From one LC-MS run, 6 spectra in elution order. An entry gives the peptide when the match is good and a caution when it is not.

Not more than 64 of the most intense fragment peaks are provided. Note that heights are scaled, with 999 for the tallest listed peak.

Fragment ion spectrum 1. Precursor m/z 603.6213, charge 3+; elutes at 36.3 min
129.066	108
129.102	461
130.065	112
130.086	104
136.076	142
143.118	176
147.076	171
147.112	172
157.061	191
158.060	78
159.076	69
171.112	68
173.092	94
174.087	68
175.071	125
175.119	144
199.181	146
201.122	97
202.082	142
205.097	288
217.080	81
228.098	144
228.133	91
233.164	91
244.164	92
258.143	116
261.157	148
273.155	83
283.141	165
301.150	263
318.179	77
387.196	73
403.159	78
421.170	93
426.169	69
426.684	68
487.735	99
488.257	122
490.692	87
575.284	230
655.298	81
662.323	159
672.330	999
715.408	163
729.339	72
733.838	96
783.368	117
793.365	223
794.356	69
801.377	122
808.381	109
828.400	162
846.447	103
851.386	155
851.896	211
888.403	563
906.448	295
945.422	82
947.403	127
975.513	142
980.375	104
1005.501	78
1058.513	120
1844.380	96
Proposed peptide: SMKEVDEQM[Oxidation]LNVQNK, probability 75%; alternatively SM[Oxidation]KEVDEQMLNVQNK, probability 5%; alternatively something else, probability 20%
The peaks do not settle the modification site.
Fragment annotation, taking the likeliest candidate:
129.066	108	none
129.102	461	y1-H2O
130.065	112	none
130.086	104	y1-NH3
136.076	142	none
143.118	176	none
147.076	171	none
147.112	172	y1
157.061	191	none
158.060	78	none
159.076	69	none
171.112	68	none
173.092	94	none
174.087	68	none
175.071	125	none
175.119	144	none
199.181	146	none
201.122	97	none
202.082	142	none
205.097	288	none
217.080	81	none
228.098	144	none
228.133	91	none
233.164	91	none
244.164	92	none
258.143	116	none
261.157	148	y2
273.155	83	none
283.141	165	none
301.150	263	none
318.179	77	none
387.196	73	none
403.159	78	none
421.170	93	none
426.169	69	none
426.684	68	none
487.735	99	none
488.257	122	none
490.692	87	none
575.284	230	b5
655.298	81	none
662.323	159	none
672.330	999	none
715.408	163	y6
729.339	72	none
733.838	96	none
783.368	117	none
793.365	223	none
794.356	69	none
801.377	122	none
808.381	109	none
828.400	162	none
846.447	103	none
851.386	155	none
851.896	211	none
888.403	563	none
906.448	295	none
945.422	82	none
947.403	127	b8
975.513	142	none
980.375	104	none
1005.501	78	none
1058.513	120	none
1844.380	96	none

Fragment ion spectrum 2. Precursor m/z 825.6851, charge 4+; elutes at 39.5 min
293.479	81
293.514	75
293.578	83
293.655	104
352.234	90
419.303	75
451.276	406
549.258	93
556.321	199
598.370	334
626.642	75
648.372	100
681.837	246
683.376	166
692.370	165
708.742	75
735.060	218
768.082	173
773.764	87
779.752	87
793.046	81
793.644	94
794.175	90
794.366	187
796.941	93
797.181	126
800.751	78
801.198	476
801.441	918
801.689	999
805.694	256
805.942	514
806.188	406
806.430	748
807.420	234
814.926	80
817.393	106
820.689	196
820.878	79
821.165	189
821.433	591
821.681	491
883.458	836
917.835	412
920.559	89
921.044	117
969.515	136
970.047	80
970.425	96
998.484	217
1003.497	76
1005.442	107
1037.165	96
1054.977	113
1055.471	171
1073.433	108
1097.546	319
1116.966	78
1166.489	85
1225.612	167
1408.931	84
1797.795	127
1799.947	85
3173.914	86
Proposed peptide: KPRS[Phospho]PPRALVLPHIASHHQVDPTEPVGGAR, probability 70%; alternatively something else, probability 30%
Fragment annotation:
293.479	81	none
293.514	75	none
293.578	83	none
293.655	104	none
352.234	90	none
419.303	75	none
451.276	406	b4-H3PO4
549.258	93	b4
556.321	199	y6
598.370	334	none
626.642	75	none
648.372	100	b11(2+)
681.837	246	y13(2+)
683.376	166	none
692.370	165	b18(3+)
708.742	75	none
735.060	218	b19(3+)
768.082	173	b20(3+)
773.764	87	none
779.752	87	none
793.046	81	none
793.644	94	none
794.175	90	none
794.366	187	none
796.941	93	none
797.181	126	none
800.751	78	none
801.198	476	prec-H3PO4(4+)
801.441	918	none
801.689	999	none
805.694	256	none
805.942	514	none
806.188	406	none
806.430	748	b21(3+)
807.420	234	none
814.926	80	none
817.393	106	none
820.689	196	none
820.878	79	y16-NH3(2+)
821.165	189	prec-H2O(4+)
821.433	591	prec-NH3(4+)
821.681	491	prec-NH3(4+) M+1
883.458	836	y9
917.835	412	y26(3+)
920.559	89	b17-H3PO4(2+)
921.044	117	none
969.515	136	b17(2+)
970.047	80	none
970.425	96	none
998.484	217	y10
1003.497	76	none
1005.442	107	none
1037.165	96	none
1054.977	113	none
1055.471	171	none
1073.433	108	none
1097.546	319	y11
1116.966	78	none
1166.489	85	none
1225.612	167	y12
1408.931	84	none
1797.795	127	none
1799.947	85	none
3173.914	86	none

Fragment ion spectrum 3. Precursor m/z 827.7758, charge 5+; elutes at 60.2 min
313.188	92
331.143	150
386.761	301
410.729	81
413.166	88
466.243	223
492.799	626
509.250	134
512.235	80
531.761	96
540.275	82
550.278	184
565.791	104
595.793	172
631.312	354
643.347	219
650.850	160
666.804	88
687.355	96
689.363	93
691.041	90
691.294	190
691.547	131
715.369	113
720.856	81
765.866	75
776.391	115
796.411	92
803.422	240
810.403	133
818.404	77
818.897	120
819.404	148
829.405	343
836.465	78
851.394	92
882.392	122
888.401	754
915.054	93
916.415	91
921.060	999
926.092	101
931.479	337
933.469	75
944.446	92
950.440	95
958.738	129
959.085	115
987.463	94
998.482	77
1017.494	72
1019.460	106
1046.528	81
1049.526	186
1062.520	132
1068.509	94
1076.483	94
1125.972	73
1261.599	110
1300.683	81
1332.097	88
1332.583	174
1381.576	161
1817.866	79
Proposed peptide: MLPHAPGVQMQAIPEDAVHEDS[Phospho]GDEDGEDPDKRISIR, probability 80%; alternatively something else, probability 20%
Fragment annotation:
313.188	92	int. QAI
331.143	150	int. MQA
386.761	301	y6(2+)
410.729	81	none
413.166	88	int. PEDA
466.243	223	b9(2+)
492.799	626	y8(2+)
509.250	134	none
512.235	80	int. PEDAV
531.761	96	b10(2+)
540.275	82	none
550.278	184	b5
565.791	104	none
595.793	172	b11(2+)
631.312	354	b12(2+)
643.347	219	y11(2+)
650.850	160	none
666.804	88	none
687.355	96	none
689.363	93	none
691.041	90	none
691.294	190	none
691.547	131	none
715.369	113	none
720.856	81	none
765.866	75	none
776.391	115	none
796.411	92	none
803.422	240	b8
810.403	133	none
818.404	77	none
818.897	120	none
819.404	148	none
829.405	343	none
836.465	78	none
851.394	92	y15(2+)
882.392	122	none
888.401	754	none
915.054	93	none
916.415	91	none
921.060	999	y24(3+)
926.092	101	none
931.479	337	b9
933.469	75	none
944.446	92	none
950.440	95	none
958.738	129	y25(3+)
959.085	115	none
987.463	94	none
998.482	77	none
1017.494	72	none
1019.460	106	none
1046.528	81	none
1049.526	186	none
1062.520	132	b10
1068.509	94	none
1076.483	94	y19-H3PO4(2+)
1125.972	73	none
1261.599	110	b12
1300.683	81	none
1332.097	88	y24-H3PO4(2+)
1332.583	174	none
1381.576	161	none
1817.866	79	none

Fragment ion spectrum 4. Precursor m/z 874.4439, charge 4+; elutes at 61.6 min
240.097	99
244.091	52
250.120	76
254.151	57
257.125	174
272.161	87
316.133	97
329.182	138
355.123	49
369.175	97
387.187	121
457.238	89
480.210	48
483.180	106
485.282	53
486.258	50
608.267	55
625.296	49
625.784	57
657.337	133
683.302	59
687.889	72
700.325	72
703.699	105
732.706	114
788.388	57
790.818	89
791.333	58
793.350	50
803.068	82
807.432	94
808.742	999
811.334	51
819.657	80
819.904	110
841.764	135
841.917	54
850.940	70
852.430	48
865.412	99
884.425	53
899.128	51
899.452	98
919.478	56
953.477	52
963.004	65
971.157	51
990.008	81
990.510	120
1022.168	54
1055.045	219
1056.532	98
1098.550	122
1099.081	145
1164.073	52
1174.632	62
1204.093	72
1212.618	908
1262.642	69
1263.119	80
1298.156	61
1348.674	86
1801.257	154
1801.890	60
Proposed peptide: SLQQQDVTAVPMSPSSHSPEGRPPPLLPGGPVCK as its M+1 isotope, probability 90%
Calculated monoisotopic mass: 3492.7494 Da
Bonds covered: 15 of 33
Stretches of unproven order: L2-Q3, Q5-D6, T8-A9, P14-S15, H17-S18, P19-L27, P28-V32, C33-K34
Fragment annotation:
240.097	99	none
244.091	52	int. QD
250.120	76	y2
254.151	57	int. GPV
257.125	174	int. QQ
272.161	87	int. VTA
316.133	97	int. PMS
329.182	138	b3
355.123	49	none
369.175	97	none
387.187	121	int. DVTA
457.238	89	b4
480.210	48	none
483.180	106	none
485.282	53	none
486.258	50	none
608.267	55	none
625.296	49	none
625.784	57	none
657.337	133	y7
683.302	59	b6-NH3
687.889	72	none
700.325	72	b6
703.699	105	y21(3+)
732.706	114	y22(3+)
788.388	57	none
790.818	89	none
791.333	58	none
793.350	50	none
803.068	82	none
807.432	94	y16(2+)
808.742	999	y24(3+)
811.334	51	none
819.657	80	none
819.904	110	none
841.764	135	y25(3+)
841.917	54	none
850.940	70	none
852.430	48	y33(4+)
865.412	99	none
884.425	53	none
899.128	51	y27(3+)
899.452	98	none
919.478	56	y18(2+)
953.477	52	b9-H2O
963.004	65	y19(2+)
971.157	51	none
990.008	81	none
990.510	120	none
1022.168	54	none
1055.045	219	y21(2+)
1056.532	98	none
1098.550	122	y22(2+)
1099.081	145	none
1164.073	52	y23(2+)
1174.632	62	none
1204.093	72	y24-NH3(2+)
1212.618	908	y24(2+)
1262.642	69	none
1263.119	80	none
1298.156	61	none
1348.674	86	none
1801.257	154	none
1801.890	60	none

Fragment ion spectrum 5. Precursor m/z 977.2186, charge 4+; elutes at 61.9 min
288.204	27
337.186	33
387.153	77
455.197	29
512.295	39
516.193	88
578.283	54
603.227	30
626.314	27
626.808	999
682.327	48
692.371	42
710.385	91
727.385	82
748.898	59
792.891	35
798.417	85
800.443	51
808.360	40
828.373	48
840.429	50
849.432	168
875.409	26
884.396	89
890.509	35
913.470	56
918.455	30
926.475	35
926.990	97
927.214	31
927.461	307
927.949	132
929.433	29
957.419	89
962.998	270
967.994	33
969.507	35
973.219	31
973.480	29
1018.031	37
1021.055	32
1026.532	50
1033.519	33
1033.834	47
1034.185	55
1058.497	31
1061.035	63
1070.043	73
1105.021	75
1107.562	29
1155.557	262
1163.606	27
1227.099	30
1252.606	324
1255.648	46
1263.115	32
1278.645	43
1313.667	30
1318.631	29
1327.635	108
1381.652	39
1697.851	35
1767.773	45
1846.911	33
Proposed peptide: NS[Phospho]PVTKTPPRDLPTIPGVTSPSSDEPPMEASQSHLR, probability 75%; alternatively NSPVTKT[Phospho]PPRDLPTIPGVTSPSSDEPPMEASQSHLR, probability 10%; alternatively something else, probability 15%
The peaks do not settle the modification site.
Fragment annotation, taking the likeliest candidate:
288.204	27	y2
337.186	33	none
387.153	77	int. PSSD
455.197	29	int. EPPM
512.295	39	y4
516.193	88	int. PSSDE
578.283	54	y10(2+)
603.227	30	none
626.314	27	none
626.808	999	y11(2+)
682.327	48	y12-H2O(2+)
692.371	42	none
710.385	91	b7-H3PO4
727.385	82	y6
748.898	59	none
792.891	35	b14(2+)
798.417	85	y7
800.443	51	b15-H3PO4(2+)
808.360	40	b7
828.373	48	none
840.429	50	b15-H2O(2+)
849.432	168	b15(2+)
875.409	26	y16-H2O(2+)
884.396	89	y16(2+)
890.509	35	none
913.470	56	none
918.455	30	none
926.475	35	b17(2+)
926.990	97	none
927.214	31	none
927.461	307	y8
927.949	132	none
929.433	29	none
957.419	89	none
962.998	270	none
967.994	33	none
969.507	35	none
973.219	31	none
973.480	29	none
1018.031	37	none
1021.055	32	b20-H3PO4(2+)
1026.532	50	b19(2+)
1033.519	33	y29(3+)
1033.834	47	none
1034.185	55	none
1058.497	31	y9
1061.035	63	b20-H2O(2+)
1070.043	73	b20(2+)
1105.021	75	y21(2+)
1107.562	29	none
1155.557	262	y10
1163.606	27	none
1227.099	30	none
1252.606	324	y11
1255.648	46	none
1263.115	32	b24(2+)
1278.645	43	b25-H3PO4(2+)
1313.667	30	none
1318.631	29	b25-H2O(2+)
1327.635	108	b25(2+)
1381.652	39	y12
1697.851	35	b15
1767.773	45	y16
1846.911	33	none

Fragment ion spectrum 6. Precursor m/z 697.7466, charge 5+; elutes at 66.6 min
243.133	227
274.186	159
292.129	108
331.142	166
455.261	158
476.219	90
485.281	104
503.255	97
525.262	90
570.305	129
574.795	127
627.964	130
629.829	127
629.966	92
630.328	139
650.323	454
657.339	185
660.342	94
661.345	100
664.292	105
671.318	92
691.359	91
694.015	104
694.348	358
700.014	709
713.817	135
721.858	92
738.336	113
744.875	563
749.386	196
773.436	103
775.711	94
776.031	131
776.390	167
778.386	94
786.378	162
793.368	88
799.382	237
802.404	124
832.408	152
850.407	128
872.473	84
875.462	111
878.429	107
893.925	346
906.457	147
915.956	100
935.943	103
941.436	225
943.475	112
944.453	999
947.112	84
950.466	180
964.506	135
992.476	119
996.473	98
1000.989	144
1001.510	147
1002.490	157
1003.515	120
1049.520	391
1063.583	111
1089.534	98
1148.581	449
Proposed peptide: KGEREEM[Oxidation]QDAHVILNDITEECRPPSSLITR as its M+2 isotope, probability 90%
Calculated monoisotopic mass: 3481.6930 Da
Bonds covered: 8 of 29
Stretches of unproven order: K1-H11, N15-D16, E20-P23, P24-R30
Fragment annotation:
243.133	227	none
274.186	159	none
292.129	108	none
331.142	166	none
455.261	158	none
476.219	90	b12(3+)
485.281	104	none
503.255	97	none
525.262	90	none
570.305	129	none
574.795	127	none
627.964	130	b16(3+)
629.829	127	y11(2+)
629.966	92	none
630.328	139	y11(2+) M+1
650.323	454	none
657.339	185	none
660.342	94	none
661.345	100	none
664.292	105	b11(2+)
671.318	92	none
691.359	91	none
694.015	104	none
694.348	358	y12(2+)
700.014	709	none
713.817	135	b12(2+)
721.858	92	none
738.336	113	none
744.875	563	y13(2+)
749.386	196	none
773.436	103	y7
775.711	94	none
776.031	131	none
776.390	167	none
778.386	94	none
786.378	162	none
793.368	88	none
799.382	237	none
802.404	124	none
832.408	152	none
850.407	128	y15-NH3(2+)
872.473	84	none
875.462	111	none
878.429	107	none
893.925	346	none
906.457	147	none
915.956	100	y16(2+)
935.943	103	none
941.436	225	b16(2+)
943.475	112	none
944.453	999	none
947.112	84	none
950.466	180	none
964.506	135	none
992.476	119	none
996.473	98	none
1000.989	144	none
1001.510	147	none
1002.490	157	none
1003.515	120	none
1049.520	391	none
1063.583	111	none
1089.534	98	none
1148.581	449	none

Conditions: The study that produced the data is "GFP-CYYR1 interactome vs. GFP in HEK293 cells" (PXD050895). Sample: Homo sapiens. Sample details: strain: HEK293; material: cell lysate; extract: GFP-Trap affinity pull-down. Proteins were subjected to digestion with trypsin. Instrument: Q Exactive HF-X, HCD.